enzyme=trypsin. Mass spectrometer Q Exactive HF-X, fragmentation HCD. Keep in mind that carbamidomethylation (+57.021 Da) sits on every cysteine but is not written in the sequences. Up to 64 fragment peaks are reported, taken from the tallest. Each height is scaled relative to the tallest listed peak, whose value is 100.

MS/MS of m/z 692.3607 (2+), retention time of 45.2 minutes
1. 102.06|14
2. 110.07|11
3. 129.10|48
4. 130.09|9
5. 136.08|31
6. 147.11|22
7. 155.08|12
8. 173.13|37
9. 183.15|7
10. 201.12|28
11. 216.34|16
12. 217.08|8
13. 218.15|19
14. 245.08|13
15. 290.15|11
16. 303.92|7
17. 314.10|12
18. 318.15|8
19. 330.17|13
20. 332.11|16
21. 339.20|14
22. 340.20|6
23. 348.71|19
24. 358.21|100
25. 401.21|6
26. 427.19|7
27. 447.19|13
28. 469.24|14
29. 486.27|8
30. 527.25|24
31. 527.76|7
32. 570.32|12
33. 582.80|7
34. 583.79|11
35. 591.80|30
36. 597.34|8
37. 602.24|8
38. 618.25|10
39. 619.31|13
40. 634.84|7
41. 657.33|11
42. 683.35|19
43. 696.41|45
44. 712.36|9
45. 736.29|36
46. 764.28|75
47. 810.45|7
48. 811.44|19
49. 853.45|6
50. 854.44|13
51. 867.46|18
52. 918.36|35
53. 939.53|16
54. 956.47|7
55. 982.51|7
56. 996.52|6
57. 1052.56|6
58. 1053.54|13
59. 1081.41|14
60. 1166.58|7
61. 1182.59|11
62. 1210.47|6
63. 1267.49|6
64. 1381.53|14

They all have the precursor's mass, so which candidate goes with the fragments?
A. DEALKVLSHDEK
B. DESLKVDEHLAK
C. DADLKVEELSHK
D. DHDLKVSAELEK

Candidate B: DESLKVDEHLAK. How many b and y ions does each candidate match? 5 for A, 14 for B, 3 for C and 3 for D.

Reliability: almost certain
What each peak is: [(102.06, "E immonium"), (110.07, "H immonium"), (129.10, "y1-H2O+"), (130.09, "y1-NH3+"), (147.11, "y1+"), (201.12, "y2-NH3+"), (217.08, "a2+"), (218.15, "y2+"), (245.08, "b2+"), (314.10, "b3-H2O+"), (330.17, "internal ESL"), (332.11, "b3+"), (427.19, "b4-H2O+"), (527.25, "b9++"), (570.32, "y10++"), (583.79, "b10++"), (597.34, "y5+"), (619.31, "b11++"), (634.84, "y11++"), (683.35, "parent-H2O++"), (712.36, "y6+"), (811.44, "y7+"), (939.53, "y8+"), (1166.58, "b10+")]
Probably mixed in: RCESCAPGYEGNPIQPGGK (3+, m/z 692.98): y4+ 358.21, y5+ 486.27, y7+ 696.41, b6+ 764.28, y8+ 810.45, b8+ 918.36, y10+ 996.52, b11+ 1267.49, b12+ 1381.53